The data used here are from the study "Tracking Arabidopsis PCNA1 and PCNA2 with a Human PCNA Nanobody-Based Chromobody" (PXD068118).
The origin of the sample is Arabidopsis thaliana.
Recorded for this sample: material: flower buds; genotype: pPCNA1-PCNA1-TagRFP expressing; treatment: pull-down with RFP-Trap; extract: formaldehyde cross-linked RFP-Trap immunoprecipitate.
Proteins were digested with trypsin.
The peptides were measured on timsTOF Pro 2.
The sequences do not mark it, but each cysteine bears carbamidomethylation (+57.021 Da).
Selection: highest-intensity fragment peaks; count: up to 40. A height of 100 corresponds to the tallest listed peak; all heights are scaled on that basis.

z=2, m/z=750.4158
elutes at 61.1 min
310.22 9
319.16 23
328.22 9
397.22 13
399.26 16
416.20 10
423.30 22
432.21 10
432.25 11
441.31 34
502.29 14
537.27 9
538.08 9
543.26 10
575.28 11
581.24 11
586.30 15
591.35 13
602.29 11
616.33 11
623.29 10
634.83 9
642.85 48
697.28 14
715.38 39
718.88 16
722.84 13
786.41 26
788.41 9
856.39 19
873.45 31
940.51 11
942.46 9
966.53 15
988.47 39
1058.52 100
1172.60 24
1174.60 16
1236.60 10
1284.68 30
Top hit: TIILANSAPWIN(+0.98)GK selected as M+1
Chance of being right: 60%
Runners-up: TIILAN(+0.98)SAPWIN(+0.98)GK - 30%
Observed mass: 1498.817 Da (M+1 peak)
Fragment matches for the first candidate:
319.16	y3
328.22	b3
397.22	PWI internal
423.30	b4-H2O
432.25	y4
441.31	b4
586.30	y11²⁺
642.85	y12²⁺
715.38	y6
786.41	y7
873.45	y8
1058.52	y10
1284.68	y12